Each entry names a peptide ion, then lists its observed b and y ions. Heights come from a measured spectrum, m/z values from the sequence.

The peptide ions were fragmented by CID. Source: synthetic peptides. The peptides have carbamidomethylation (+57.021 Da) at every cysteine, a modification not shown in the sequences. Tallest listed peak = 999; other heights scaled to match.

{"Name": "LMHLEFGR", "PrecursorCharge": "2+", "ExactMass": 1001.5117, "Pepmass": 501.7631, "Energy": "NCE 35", "data": {"232.140": [10, "y(2)"], "245.132": [20, "b(2)"], "379.701": [999, "y(6)²⁺"], "382.191": [160, "b(3)"], "445.221": [110, "y(7)²⁺"], "495.275": [40, "b(4)"], "508.251": [120, "y(4)"], "621.336": [250, "y(5)"], "624.317": [40, "b(5)"], "758.394": [180, "y(6)"]}}

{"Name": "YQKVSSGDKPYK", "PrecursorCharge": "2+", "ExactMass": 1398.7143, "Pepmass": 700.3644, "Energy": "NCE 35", "data": {"292.129": [340, "b(2)"], "310.176": [40, "y(2)"], "347.182": [10, "b(6)²⁺"], "407.229": [280, "y(3)"], "420.224": [110, "b(3)"], "490.756": [70, "y(9)²⁺"], "519.293": [529, "b(4)"], "535.324": [549, "y(4)"], "545.780": [150, "b(10)²⁺"], "554.803": [559, "y(10)²⁺"], "606.325": [80, "b(5)"], "618.833": [50, "y(11)²⁺"], "627.312": [70, "b(11)²⁺"], "650.351": [30, "y(5)"], "693.357": [40, "b(6)"], "707.372": [40, "y(6)"], "750.378": [10, "b(7)"], "794.404": [190, "y(7)"], "865.405": [470, "b(8)"], "881.436": [999, "y(8)"], "980.505": [739, "y(9)"], "993.500": [270, "b(9)"], "1090.553": [60, "b(10)"], "1108.600": [490, "y(10)"], "1253.616": [60, "b(11)"]}}

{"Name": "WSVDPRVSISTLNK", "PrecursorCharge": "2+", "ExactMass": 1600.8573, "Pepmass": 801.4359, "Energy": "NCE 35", "data": {"261.156": [30, "y(2)"], "274.119": [40, "b(2)"], "374.240": [20, "y(3)"], "475.287": [20, "y(4)"], "488.214": [190, "b(4)"], "509.306": [10, "y(9)²⁺"], "557.833": [999, "y(10)²⁺"], "562.320": [50, "y(5)"], "614.820": [20, "b(11)²⁺"], "664.880": [30, "y(12)²⁺"], "671.362": [30, "b(12)²⁺"], "675.404": [20, "y(6)"], "708.396": [30, "y(13)²⁺"], "728.383": [60, "b(13)²⁺"], "741.368": [70, "b(6)"], "762.436": [40, "y(7)"], "840.436": [20, "b(7)"], "861.504": [20, "y(8)"], "927.468": [20, "b(8)"], "1040.552": [70, "b(9)"], "1114.658": [699, "y(10)"], "1127.584": [20, "b(10)"], "1228.632": [30, "b(11)"], "1229.685": [50, "y(11)"], "1341.716": [100, "b(12)"], "1455.759": [30, "b(13)"]}}

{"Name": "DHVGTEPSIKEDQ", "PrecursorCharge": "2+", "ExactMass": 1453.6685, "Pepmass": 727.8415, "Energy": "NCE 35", "data": {"253.093": [390, "b(2)"], "262.103": [50, "y(2)"], "352.162": [410, "b(3)"], "368.667": [20, "b(7)²⁺"], "391.146": [40, "y(3)"], "409.183": [100, "b(4)"], "468.725": [30, "b(9)²⁺"], "510.231": [110, "b(5)"], "519.241": [260, "y(4)"], "523.754": [30, "y(9)²⁺"], "532.772": [40, "b(10)²⁺"], "552.264": [20, "y(10)²⁺"], "597.293": [200, "b(11)²⁺"], "601.799": [40, "y(11)²⁺"], "632.325": [20, "y(5)"], "639.273": [579, "b(6)"], "654.807": [659, "b(12)²⁺"], "670.328": [679, "y(12)²⁺"], "719.357": [969, "y(6)"], "736.326": [10, "b(7)"], "816.410": [999, "y(7)"], "823.358": [10, "b(8)"], "936.442": [250, "b(9)"], "945.452": [150, "y(8)"], "1046.500": [150, "y(9)"], "1064.537": [130, "b(10)"], "1103.521": [719, "y(10)"], "1193.580": [40, "b(11)"], "1202.590": [430, "y(11)"], "1308.607": [120, "b(12)"]}}

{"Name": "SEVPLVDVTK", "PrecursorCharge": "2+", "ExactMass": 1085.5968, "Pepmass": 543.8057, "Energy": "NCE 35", "data": {"217.082": [300, "b(2)"], "316.150": [310, "b(3)"], "386.234": [100, "y(7)²⁺"], "435.768": [180, "y(8)²⁺"], "462.256": [40, "y(4)"], "500.290": [10, "y(9)²⁺"], "526.287": [50, "b(5)"], "561.324": [10, "y(5)"], "625.356": [30, "b(6)"], "674.408": [10, "y(6)"], "771.461": [999, "y(7)"], "870.529": [170, "y(8)"]}}

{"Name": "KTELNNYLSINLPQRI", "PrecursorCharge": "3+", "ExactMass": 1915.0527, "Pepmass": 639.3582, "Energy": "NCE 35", "data": {"257.161": [60, "y(4)²⁺"], "288.203": [40, "y(2)"], "313.703": [20, "y(5)²⁺"], "370.724": [20, "y(6)²⁺"], "416.262": [20, "y(3)"], "427.266": [30, "y(7)²⁺"], "432.217": [50, "b(7)²⁺"], "470.782": [30, "y(8)²⁺"], "472.277": [10, "b(4)"], "488.759": [50, "b(8)²⁺"], "513.314": [999, "y(4)"], "532.275": [50, "b(9)²⁺"], "588.817": [80, "b(10)²⁺"], "608.856": [20, "y(10)²⁺"], "626.398": [110, "y(5)"], "645.838": [60, "b(11)²⁺"], "700.362": [20, "b(6)"], "702.380": [659, "b(12)²⁺"], "740.441": [290, "y(6)"], "750.906": [10, "b(13)²⁺"], "814.936": [30, "b(14)²⁺"], "853.525": [30, "y(7)"], "863.426": [60, "b(7)"], "892.986": [120, "b(15)²⁺"], "894.486": [30, "y(15)²⁺"], "940.557": [80, "y(8)"], "976.510": [70, "b(8)"], "1053.641": [10, "y(9)"], "1063.542": [50, "b(9)"], "1176.626": [30, "b(10)"], "1290.669": [10, "b(11)"], "1403.753": [20, "b(12)"]}}

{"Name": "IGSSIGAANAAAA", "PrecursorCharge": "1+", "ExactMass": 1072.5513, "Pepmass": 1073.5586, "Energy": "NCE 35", "data": {"488.246": [20, "y(6)"], "515.282": [10, "b(6)"], "559.283": [20, "y(7)"], "586.320": [40, "b(7)"], "616.305": [170, "y(8)"], "657.357": [110, "b(8)"], "729.389": [150, "y(9)"], "771.400": [130, "b(9)"], "816.421": [60, "y(10)"], "842.437": [480, "b(10)"], "903.453": [60, "y(11)"], "913.474": [699, "b(11)"], "960.474": [10, "y(12)"], "984.511": [999, "b(12)"]}}

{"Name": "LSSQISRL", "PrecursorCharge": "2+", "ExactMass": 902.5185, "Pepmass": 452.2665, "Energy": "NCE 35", "data": {"132.102": [51, "y(1)"], "201.123": [487, "b(2)"], "288.155": [154, "b(3)"], "352.208": [435, "y(6)²⁺"], "375.235": [999, "y(3)"], "386.719": [743, "b(7)²⁺"], "395.725": [384, "y(7)²⁺"], "416.214": [359, "b(4)"], "488.319": [512, "y(4)"], "529.298": [307, "b(5)"], "616.378": [230, "y(5)"], "703.410": [845, "y(6)"], "772.431": [179, "b(7)"], "790.442": [179, "y(7)"]}}

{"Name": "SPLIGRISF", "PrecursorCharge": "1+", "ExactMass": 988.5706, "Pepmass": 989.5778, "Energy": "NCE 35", "data": {"298.176": [154, "b(3)"], "366.202": [46, "y(3)"], "411.260": [154, "b(4)"], "468.282": [61, "b(5)"], "522.303": [61, "y(4)"], "579.325": [215, "y(5)"], "624.383": [999, "b(6)"], "692.409": [492, "y(6)"], "737.467": [230, "b(7)"], "805.493": [338, "y(7)"], "824.499": [784, "b(8)"], "902.546": [138, "y(8)"]}}

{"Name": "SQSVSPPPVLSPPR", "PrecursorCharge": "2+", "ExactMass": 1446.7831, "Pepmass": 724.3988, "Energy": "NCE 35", "data": {"216.098": [30, "b(2)"], "303.130": [40, "b(3)"], "369.224": [130, "y(3)"], "402.198": [50, "b(4)"], "431.761": [20, "y(8)²⁺"], "456.257": [150, "y(4)"], "480.287": [100, "y(9)²⁺"], "489.230": [130, "b(5)"], "523.803": [50, "y(10)²⁺"], "569.341": [50, "y(5)"], "586.283": [20, "b(6)"], "616.854": [50, "y(12)²⁺"], "680.883": [20, "y(13)²⁺"], "683.336": [20, "b(7)"], "765.462": [20, "y(7)"], "862.515": [60, "y(8)"], "879.457": [40, "b(9)"], "959.567": [999, "y(9)"], "992.541": [120, "b(10)"], "1046.599": [589, "y(10)"], "1079.573": [160, "b(11)"], "1145.668": [60, "y(11)"], "1232.700": [90, "y(12)"]}}